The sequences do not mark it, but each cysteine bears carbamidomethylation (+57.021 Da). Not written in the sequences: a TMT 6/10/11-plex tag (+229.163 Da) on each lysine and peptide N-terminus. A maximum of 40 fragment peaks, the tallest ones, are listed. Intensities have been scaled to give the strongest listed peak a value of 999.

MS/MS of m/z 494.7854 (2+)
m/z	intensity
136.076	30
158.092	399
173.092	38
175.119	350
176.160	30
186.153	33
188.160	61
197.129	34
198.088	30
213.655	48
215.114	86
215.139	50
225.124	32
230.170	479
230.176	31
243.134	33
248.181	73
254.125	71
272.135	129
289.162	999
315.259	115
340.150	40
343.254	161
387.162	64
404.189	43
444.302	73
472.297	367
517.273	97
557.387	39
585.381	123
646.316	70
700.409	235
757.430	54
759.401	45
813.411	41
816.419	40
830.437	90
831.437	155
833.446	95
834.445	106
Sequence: LELDGGR
Est. probability: 99%
Alternatives: none close
Chemical formula: C39[13C]4H74N11[15N]O14; Calculated mass: 987.5552 Da; Precursor mass error: +1.1 ppm; Explained intensity: 79%; Backbone bonds with an ion: 6 of 6; Measured neutral mass: 987.556 Da; Residues the ladder does not order: none
Matched peaks:
158.092 → y1-NH3
175.119 → y1
215.114 → y2-NH3
215.139 → internal EL-CO
225.124 → internal EL-H2O
230.170 → tag ion
243.134 → internal EL
272.135 → y3-NH3
289.162 → y3
315.259 → a1
343.254 → b1
387.162 → y4-NH3
404.189 → y4
444.302 → a2
472.297 → b2
517.273 → y5
557.387 → a3
585.381 → b3
646.316 → y6
700.409 → b4
757.430 → b5

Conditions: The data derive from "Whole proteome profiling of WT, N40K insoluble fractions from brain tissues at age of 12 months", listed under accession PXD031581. The biological source of the sample is Mus musculus. Experimental condition: run type: fraction series; material: hippocampus; time: 12 months of age; extract: RIPA-insoluble fraction (8 M urea, 2% SDS); tmt mix: wild type and N40K transgenic; fraction: 36. The digesting enzyme was trypsin. Data were collected with HCD fragmentation on Q Exactive HF.